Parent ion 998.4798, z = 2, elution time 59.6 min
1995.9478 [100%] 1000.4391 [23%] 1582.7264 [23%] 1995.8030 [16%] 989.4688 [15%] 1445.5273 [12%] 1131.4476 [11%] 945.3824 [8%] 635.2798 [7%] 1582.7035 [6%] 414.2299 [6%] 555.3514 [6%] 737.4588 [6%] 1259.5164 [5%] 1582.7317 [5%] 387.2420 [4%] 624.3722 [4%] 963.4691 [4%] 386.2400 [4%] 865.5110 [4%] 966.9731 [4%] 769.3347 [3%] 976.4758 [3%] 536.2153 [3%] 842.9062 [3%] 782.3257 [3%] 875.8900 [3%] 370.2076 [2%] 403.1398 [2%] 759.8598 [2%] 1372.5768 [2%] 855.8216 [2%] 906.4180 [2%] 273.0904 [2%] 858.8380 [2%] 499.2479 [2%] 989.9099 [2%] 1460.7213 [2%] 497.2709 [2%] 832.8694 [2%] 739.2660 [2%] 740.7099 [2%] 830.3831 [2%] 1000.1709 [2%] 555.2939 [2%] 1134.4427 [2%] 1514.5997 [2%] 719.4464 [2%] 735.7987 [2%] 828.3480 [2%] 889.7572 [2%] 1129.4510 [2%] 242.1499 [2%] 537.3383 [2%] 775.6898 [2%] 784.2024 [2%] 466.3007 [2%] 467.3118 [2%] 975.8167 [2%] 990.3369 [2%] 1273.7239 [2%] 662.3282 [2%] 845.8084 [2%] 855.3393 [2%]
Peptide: AIGATPLIQGEYM(+15.99)VNC(+57.02)DK (0.99)
Modifications: oxidation on M13 and carbamidomethylation on C16; Calculated mass: 1994.9441 Da; Explained intensity: 58%; Cleavages seen: 10 of 17; Observed mass: 1994.945 Da; Order not fixed by the main ion series: A1-I2, A4-T5, P6-L7, G10-E11, N15-K18
Marked peaks: {"b3": 242.1499, "a5": 386.2400, "b5": 414.2299, "y4": 536.2153, "b7": 624.3722, "y5": 635.2798, "b8-H2O": 719.4464, "b8": 737.4588, "y6": 782.3257, "b9": 865.5110, "y16++": 906.4180, "y7": 945.3824, "parent-H2O++": 989.4688, "y9": 1131.4476, "y10": 1259.5164, "y11": 1372.5768, "b14": 1460.7213, "y13": 1582.7264, "parent": 1995.9478}

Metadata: Proteins were proteolysed with trypsin. Measurements were performed with timsTOF Pro as the instrument.